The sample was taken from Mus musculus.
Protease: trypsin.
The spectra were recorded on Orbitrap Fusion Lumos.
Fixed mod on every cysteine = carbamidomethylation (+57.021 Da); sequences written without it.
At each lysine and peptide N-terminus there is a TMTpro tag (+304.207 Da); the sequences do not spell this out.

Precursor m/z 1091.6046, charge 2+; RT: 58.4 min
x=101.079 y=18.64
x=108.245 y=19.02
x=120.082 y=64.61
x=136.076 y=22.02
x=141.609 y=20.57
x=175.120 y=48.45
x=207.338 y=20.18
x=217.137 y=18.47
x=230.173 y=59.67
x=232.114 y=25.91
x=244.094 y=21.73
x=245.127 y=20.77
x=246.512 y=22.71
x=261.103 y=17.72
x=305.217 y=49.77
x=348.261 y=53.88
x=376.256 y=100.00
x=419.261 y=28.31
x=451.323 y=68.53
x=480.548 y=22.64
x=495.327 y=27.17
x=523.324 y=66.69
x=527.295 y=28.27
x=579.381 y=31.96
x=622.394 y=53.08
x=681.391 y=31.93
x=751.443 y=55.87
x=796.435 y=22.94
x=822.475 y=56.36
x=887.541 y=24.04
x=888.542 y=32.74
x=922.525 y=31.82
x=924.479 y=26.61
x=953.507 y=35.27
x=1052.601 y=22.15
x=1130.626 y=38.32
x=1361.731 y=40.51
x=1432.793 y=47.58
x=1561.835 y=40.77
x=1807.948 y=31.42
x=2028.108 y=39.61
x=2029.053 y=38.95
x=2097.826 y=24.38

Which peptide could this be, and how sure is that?
1. AFVEAMVNENVSLVISR: 99%

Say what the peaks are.
175.120 → y(1)
887.541 → y(8)
1130.626 → y(10)
376.256 → b(1)
523.324 → b(2)
622.394 → b(3)
751.443 → b(4)
822.475 → b(5)
953.507 → b(6)
245.127 → y(2)-NH3
348.261 → a(1)
495.327 → a(2)
244.094 → NE internal
120.082 → immonium F
305.217 → intact tag

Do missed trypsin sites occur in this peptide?
Count: 0.

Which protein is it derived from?
COP9 signalosome complex subunit 4 (Cops4, O88544), residues 47 to 63.

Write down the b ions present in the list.
b1, b2, b3, b4, b5 and b6.